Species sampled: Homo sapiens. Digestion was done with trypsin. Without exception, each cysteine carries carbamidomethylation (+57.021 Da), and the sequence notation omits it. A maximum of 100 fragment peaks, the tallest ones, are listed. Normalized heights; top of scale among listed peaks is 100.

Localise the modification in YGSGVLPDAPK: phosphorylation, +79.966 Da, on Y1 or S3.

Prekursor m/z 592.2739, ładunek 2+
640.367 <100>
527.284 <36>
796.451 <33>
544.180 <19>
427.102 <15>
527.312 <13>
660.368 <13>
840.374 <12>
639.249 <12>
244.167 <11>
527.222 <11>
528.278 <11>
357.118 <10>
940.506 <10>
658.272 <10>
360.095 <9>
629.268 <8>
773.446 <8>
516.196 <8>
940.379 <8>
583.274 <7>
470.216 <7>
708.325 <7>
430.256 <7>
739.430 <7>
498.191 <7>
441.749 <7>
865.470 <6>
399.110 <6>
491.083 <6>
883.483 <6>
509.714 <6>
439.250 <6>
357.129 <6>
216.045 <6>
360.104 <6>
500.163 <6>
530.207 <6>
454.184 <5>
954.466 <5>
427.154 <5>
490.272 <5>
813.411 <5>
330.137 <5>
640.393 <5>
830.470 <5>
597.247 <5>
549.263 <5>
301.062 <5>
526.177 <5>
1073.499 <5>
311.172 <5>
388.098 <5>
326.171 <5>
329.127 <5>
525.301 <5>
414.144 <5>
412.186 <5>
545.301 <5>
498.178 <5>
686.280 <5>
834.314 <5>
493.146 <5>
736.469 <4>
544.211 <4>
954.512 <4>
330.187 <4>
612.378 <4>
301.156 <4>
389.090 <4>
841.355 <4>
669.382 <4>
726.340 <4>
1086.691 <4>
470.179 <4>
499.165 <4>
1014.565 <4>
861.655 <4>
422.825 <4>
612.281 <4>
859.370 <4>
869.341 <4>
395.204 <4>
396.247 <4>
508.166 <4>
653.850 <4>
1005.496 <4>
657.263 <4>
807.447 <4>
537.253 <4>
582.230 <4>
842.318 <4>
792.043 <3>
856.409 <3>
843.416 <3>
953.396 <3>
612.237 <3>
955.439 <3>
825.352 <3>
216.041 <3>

With the modification at Y1, the peptide reads Y(+79.97)GSGVLPDAPK. When tested against b2 at 301.062, y9 at 883.483 and y10 at 940.506, the placement at Y1 holds and the placement at S3 does not.

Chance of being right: 0.99
Peak identities: [(244.167, "y2"), (527.284, "y5"), (640.367, "y6"), (739.430, "y7"), (796.451, "y8"), (883.483, "y9"), (940.506, "y10"), (301.062, "b2"), (388.098, "b3"), (544.180, "b5"), (657.263, "b6"), (869.341, "b8"), (940.379, "b9"), (865.470, "y9-H2O"), (427.102, "b4-H2O"), (526.177, "b5-H2O"), (639.249, "b6-H2O"), (216.041, "a1"), (360.095, "a3"), (629.268, "a6"), (583.274, "precursor-H2O++"), (326.171, "int. LPD")]